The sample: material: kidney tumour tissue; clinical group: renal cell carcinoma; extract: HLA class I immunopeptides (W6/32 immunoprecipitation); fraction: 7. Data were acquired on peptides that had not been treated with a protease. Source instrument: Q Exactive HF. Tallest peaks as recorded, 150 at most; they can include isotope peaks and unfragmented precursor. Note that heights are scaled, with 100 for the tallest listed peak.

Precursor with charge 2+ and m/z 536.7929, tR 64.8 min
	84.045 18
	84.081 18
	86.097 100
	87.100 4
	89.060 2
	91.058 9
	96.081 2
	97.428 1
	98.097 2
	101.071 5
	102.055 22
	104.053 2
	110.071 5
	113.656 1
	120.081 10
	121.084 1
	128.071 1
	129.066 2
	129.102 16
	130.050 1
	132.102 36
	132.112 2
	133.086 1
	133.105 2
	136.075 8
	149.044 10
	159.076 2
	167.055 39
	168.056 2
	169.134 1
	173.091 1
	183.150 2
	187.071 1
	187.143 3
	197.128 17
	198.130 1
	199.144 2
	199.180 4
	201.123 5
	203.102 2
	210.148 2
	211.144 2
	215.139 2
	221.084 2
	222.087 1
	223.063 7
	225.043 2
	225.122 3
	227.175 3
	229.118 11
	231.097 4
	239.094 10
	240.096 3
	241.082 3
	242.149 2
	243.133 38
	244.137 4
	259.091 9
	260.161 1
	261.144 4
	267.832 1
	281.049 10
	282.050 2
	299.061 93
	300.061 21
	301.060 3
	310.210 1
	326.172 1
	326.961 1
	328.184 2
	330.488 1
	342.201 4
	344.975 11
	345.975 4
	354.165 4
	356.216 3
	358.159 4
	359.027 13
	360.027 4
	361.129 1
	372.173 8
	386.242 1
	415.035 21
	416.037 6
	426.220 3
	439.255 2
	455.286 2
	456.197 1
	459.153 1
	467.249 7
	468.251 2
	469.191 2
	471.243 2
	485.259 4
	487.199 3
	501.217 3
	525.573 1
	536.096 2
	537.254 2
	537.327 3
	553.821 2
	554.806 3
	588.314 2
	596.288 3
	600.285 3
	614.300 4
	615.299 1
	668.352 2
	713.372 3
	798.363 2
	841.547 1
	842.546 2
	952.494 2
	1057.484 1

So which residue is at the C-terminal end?
L/I, leucine or isoleucine.

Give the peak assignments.
84.05 imm. E-18, 86.10 imm. L/I, 87.10 imm. L/I isotope, 102.06 a1, 132.10 y1, 133.11 y1 isotope, 231.10 a2, 241.08 b2-18, 243.13 y2-18, 244.14 y2-18 isotope, 259.09 b2, 261.14 y2, 328.18 internal EVV, 342.20 y3-18, 354.17 b3-18, 356.22 internal EII, 372.17 b3, 455.29 internal IIEV, 467.25 b4-18, 468.25 b4-18 isotope, 485.26 b4, 588.31 y5, 596.29 b5-18, 614.30 b5, 615.30 b5 isotope, 713.37 b6

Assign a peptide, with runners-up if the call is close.
EEIIEVVEL, very high

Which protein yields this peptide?
Angio-associated migratory cell protein (AAMP, Q13685), residues 25 to 33.